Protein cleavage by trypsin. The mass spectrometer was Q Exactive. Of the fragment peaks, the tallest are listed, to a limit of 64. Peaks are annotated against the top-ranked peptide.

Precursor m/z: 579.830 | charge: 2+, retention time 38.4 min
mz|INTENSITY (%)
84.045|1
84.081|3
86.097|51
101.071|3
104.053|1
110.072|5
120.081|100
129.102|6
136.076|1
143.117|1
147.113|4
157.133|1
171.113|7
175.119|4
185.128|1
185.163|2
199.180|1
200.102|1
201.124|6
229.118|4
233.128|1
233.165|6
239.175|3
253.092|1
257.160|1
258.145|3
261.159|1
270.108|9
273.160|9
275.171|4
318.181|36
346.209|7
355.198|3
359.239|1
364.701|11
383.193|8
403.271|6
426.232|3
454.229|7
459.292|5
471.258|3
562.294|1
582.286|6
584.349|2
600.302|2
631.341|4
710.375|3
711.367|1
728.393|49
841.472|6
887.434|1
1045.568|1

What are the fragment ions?
147.113: y_1; 275.171: y_2; 346.209: y_3; 459.292: y_4; 631.341: y_6; 728.393: y_7; 364.701: y_7^2+; 841.472: y_8; 1045.568: y_10; 171.113: b_2; 318.181: b_3; 129.102: y_1-H2O; 257.160: y_2-H2O; 258.145: y_2-NH3; 711.367: y_7-NH3; 143.117: a_2; 157.133: LA-CO internal; 185.128: LA internal; 200.102: AQ internal; 201.124: DL-CO internal; 229.118: DL internal; 233.165: FL-CO internal; 261.159: FL internal; 270.108: PGD internal; 383.193: LPGD internal; 454.229: PGDLA internal; 582.286: PGDLAQ internal; 84.045: imm(Q-NH3); 84.081: imm(K-NH3); 86.097: imm(L/I); 101.071: imm(Q); 120.081: imm(F)

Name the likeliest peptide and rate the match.
LGFLPGDLAQK (confident)